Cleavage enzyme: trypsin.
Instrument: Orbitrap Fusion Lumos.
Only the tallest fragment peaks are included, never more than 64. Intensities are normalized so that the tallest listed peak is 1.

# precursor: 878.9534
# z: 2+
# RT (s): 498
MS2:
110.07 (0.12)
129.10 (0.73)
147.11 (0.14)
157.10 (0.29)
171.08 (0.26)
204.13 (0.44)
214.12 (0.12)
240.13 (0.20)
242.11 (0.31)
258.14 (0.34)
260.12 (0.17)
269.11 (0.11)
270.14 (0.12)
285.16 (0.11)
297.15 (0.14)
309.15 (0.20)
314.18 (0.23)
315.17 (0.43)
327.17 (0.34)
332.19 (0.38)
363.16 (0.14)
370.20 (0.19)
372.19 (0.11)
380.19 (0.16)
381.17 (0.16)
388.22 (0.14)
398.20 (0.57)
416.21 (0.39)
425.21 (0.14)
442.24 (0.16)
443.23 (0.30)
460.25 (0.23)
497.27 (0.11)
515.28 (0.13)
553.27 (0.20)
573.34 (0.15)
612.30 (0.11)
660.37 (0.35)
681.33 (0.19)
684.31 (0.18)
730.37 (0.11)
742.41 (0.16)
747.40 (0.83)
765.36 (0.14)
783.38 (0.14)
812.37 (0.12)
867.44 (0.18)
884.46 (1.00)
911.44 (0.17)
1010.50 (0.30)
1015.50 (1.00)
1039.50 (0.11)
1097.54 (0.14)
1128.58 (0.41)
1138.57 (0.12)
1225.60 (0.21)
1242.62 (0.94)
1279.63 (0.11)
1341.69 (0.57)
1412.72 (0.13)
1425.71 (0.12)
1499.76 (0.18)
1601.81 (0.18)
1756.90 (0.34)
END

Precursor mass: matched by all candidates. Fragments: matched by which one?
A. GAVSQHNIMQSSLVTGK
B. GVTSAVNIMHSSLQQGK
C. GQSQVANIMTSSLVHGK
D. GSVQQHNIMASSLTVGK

B: GVTSAVNIMHSSLQQGK. Counting the matched b and y ions gives 4 for A, 21 for B, 2 for C and 3 for D.

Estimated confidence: near certain, 99%
Peaks accounted for: imm(H) = 110.07, a2 = 129.10, y1 = 147.11, b2 = 157.10, y2 = 204.13, internal VN = 214.12, b3-H2O = 240.13, internal TSA-H2O = 242.11, b3 = 258.14, internal TSA = 260.12, internal MH = 269.11, internal AVN = 285.16, y3-H2O = 314.18, y3-NH3 = 315.17, b4-H2O = 327.17, y3 = 332.19, internal SAVN = 372.19, a5 = 388.22, b5-H2O = 398.20, b5 = 416.21, internal HSSL = 425.21, y4-H2O = 442.24, y4-NH3 = 443.23, y4 = 460.25, b6-H2O = 497.27, b6 = 515.28, b7-NH3 = 612.30, y6 = 660.37, y7-NH3 = 730.37, b8 = 742.41, y7 = 747.40, y8-NH3 = 867.44, y8 = 884.46, b10 = 1010.50, y9 = 1015.50, b11 = 1097.54, y10 = 1128.58, y11-NH3 = 1225.60, y11 = 1242.62, b13-H2O = 1279.63, y12 = 1341.69, y13 = 1412.72, b14 = 1425.71, y14 = 1499.76, p = 1756.90